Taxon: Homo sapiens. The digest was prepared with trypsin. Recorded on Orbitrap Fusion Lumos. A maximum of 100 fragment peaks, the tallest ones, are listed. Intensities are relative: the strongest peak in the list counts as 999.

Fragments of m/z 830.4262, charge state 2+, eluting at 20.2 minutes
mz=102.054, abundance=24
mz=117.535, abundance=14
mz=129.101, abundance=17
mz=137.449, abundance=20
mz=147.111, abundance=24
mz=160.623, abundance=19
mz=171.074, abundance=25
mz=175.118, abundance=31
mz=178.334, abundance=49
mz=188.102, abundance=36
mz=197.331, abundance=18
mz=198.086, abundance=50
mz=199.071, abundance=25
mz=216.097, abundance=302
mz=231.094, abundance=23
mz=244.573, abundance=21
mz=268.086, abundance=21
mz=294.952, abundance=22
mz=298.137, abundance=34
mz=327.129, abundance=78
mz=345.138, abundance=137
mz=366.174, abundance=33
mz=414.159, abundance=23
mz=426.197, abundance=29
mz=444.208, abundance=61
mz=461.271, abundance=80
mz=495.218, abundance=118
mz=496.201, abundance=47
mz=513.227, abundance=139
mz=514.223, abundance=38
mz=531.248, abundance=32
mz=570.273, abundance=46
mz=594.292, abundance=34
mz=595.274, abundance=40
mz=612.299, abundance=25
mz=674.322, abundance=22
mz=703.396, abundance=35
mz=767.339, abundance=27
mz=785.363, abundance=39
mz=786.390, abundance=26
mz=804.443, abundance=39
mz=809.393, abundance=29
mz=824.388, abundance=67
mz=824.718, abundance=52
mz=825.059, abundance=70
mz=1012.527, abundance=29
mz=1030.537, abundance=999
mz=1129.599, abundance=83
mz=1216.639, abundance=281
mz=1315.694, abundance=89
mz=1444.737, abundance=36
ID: NTEVSVPETLESQVK [almost certain, 99%]
Modified residues: none; Chemical formula: C70H118N18O28; Precursor error: +0.9 ppm; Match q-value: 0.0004; Species: Homo sapiens; Observed mass: 1658.838 Da
Matched peaks:
ion	m/z
y1	147.111
y4	461.271
y6	703.396
y7	804.443
y9	1030.537
y10	1129.599
y11	1216.639
y12	1315.694
y13	1444.737
b2	216.097
b3	345.138
b4	444.208
y1-H2O	129.101
y9-H2O	1012.527
b2-H2O	198.086
b2-NH3	199.071
b3-H2O	327.129
b4-H2O	426.197
b5-H2O	513.227
b6-H2O	612.299
a2	188.102
int(PETLE)	570.273
imm(E)	102.054